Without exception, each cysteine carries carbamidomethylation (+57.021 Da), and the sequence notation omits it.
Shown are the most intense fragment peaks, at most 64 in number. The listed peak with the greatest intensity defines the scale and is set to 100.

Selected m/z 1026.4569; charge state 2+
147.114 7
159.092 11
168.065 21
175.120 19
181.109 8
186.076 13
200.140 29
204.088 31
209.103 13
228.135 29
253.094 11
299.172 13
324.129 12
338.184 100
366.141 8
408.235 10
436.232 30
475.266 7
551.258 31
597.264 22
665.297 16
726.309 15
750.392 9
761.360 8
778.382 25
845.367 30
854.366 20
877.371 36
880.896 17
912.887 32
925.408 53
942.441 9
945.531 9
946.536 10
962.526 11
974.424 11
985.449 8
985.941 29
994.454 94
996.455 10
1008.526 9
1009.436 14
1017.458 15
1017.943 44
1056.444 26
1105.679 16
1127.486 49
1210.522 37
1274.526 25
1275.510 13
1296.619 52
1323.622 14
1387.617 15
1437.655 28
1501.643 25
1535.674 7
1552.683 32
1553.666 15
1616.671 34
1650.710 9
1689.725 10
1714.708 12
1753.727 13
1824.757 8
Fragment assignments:
y1	175.12
y2	338.18
y5	597.26
y6	726.31
y7	854.37
y9	1056.44
y11	1274.53
y12	1387.62
y13	1501.64
y14	1616.67
y15	1753.73
y15^2+	877.37
y16	1824.76
y16^2+	912.89
b2	228.14
b3	299.17
b4	436.23
b5	551.26
b6	665.30
b7	778.38
b8	925.41
b9	996.46
b10	1127.49
b16	1714.71
y11-CH4SO	1210.52
y13-CH4SO	1437.66
y15-CH4SO	1689.73
y15-CH4SO^2+	845.37
b7-NH3	761.36
b16-CH4SO	1650.71
a2	200.14
a4	408.24
a7	750.39
precursor-CH4SO^2+	994.45
precursor-H2O^2+	1017.46
precursor-NH3^2+	1017.94
int AH-CO	181.11
int AH	209.10
int HD	253.09
int AHD	324.13
Ranked matches: {"NIAHDNLM(ox)AMAQESGDYR": 0.99}
Calculated monoisotopic mass: 2050.8837 Da
Precursor mass error: +7.6 ppm
Matched intensity: 73%
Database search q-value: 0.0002
Protein: C4a anaphylatoxin (LOC100059239, A0A9L0R7H5)
Organism: Equus caballus
Precursor neutral mass: 2050.899 Da
Residues whose order the peaks leave open: N1-I2, S14-D16

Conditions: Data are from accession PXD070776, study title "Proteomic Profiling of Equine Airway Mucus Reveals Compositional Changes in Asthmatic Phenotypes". The sample was prepared from Equus caballus. The study asks how the protein composition of airway mucus changes in equine asthma. Mucus was isolated from bronchoalveolar lavage fluid of healthy horses and of horses with mild to moderate or severe asthma, mostly in technical triplicate, and quantified by label-free proteomics. Recorded for this sample: material: airway mucus from bronchoalveolar lavage fluid; extract: Alcian Blue precipitated mucus pellet, FASP tryptic digest. The digest was prepared with trypsin. The measurements used Q Exactive HF as the mass spectrometer and HCD for fragmentation.